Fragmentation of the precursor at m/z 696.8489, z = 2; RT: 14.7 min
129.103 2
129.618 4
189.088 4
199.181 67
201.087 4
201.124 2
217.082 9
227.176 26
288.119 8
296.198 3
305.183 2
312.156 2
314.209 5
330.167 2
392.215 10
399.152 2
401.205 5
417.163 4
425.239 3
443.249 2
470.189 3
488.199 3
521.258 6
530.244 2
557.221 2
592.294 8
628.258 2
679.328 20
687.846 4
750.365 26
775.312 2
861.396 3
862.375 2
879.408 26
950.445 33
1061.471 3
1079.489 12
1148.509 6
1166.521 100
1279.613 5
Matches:
1. IISEAEASAESSAK (99%)
Modified residues: none; Elemental formula: C57H97N15O25; Precursor error: +3.8 ppm; Protein match: A1A0 ATPase, subunit H (atpH, Q6LYF3); Species: Methanococcus maripaludis
Explained peaks:
129.103 y(1)-H2O
189.088 internal-SE-CO
199.181 a(2)
201.087 internal-EA
201.124 y(2)-NH3
217.082 internal-SE
227.176 b(2)
288.119 internal-SEA
296.198 b(3)-H2O
305.183 y(3)
312.156 internal-ISE-H2O
314.209 b(3)
330.167 internal-ISE
392.215 y(4)
401.205 internal-ISEA
417.163 internal-SEAE
425.239 b(4)-H2O
443.249 b(4)
521.258 y(5)
592.294 y(6)
679.328 y(7)
687.846 p-H2O++
750.365 y(8)
861.396 y(9)-H2O
862.375 y(9)-NH3
879.408 y(9)
950.445 y(10)
1061.471 y(11)-H2O
1079.489 y(11)
1148.509 y(12)-H2O
1166.521 y(12)
1279.613 y(13)

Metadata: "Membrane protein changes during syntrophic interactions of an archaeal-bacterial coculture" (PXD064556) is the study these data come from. Organisms in this study: Nitratidesulfovibrio vulgaris str. Hildenborough and Methanococcus maripaludis S2. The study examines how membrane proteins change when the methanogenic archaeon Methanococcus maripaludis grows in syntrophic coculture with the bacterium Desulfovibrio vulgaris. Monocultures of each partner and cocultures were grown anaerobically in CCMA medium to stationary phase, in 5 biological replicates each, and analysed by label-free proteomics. Sample conditions: treatment: monoculture; material: whole cells; medium: CCMA medium, anaerobic, 37 °C; time: stationary phase. Proteins were proteolysed with trypsin. Spectra from Orbitrap Exploris 480, fragmentation method HCD.